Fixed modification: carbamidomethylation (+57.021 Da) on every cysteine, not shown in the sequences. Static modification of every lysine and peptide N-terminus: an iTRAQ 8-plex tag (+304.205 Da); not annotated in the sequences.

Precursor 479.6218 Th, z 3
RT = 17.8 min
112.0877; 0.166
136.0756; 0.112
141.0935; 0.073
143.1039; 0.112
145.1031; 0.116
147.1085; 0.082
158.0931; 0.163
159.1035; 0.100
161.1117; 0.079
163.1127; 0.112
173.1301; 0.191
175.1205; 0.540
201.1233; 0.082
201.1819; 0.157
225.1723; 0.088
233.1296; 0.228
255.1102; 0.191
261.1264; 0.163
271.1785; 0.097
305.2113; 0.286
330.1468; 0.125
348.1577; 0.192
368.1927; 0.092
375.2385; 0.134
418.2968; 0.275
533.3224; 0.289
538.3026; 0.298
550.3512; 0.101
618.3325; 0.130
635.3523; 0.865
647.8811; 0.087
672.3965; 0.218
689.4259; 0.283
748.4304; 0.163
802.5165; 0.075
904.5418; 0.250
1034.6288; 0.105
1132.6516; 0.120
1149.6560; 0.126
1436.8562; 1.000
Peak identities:
- 175.1205: y1
- 375.2385: y3
- 538.3026: y4
- 635.3523: y5
- 748.4304: y6
- 904.5418: y7
- 418.2968: b1
- 533.3224: b2
- 689.4259: b3
- 802.5165: b4
- 1149.6560: b7
- 158.0931: y1-NH3
- 271.1785: y2-NH3
- 618.3325: y5-NH3
- 672.3965: b3-NH3
- 1132.6516: b7-NH3
- 1436.8562: prec
- 173.1301: int(SI-CO)
- 201.1233: int(SI)
- 233.1296: int(PY-CO)
- 261.1264: int(PY)
- 330.1468: int(PYS-H2O)
- 348.1577: int(PYS)
- 112.0877: imm(R-NH3)
- 136.0756: imm(Y)
- 305.2113: intact tag
Best candidate: IDRLPYSIR [99%]
PTMs: only the fixed ones
Elemental formula: C58[13C]7H109N18[15N]O17
Monoisotopic mass: 1435.8454 Da
Intensity explained: 81%
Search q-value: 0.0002

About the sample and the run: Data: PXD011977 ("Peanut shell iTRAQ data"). Sample source (organism): Arachis hypogaea. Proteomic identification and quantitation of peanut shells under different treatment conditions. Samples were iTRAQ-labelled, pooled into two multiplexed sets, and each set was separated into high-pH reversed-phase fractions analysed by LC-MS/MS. Sample details: run type: fraction series; material: shell; extract: high-pH reversed-phase peptide fraction; itraq channels: mixed treatment conditions. Peptides were produced with trypsin as the protease. Instrument | TripleTOF 5600.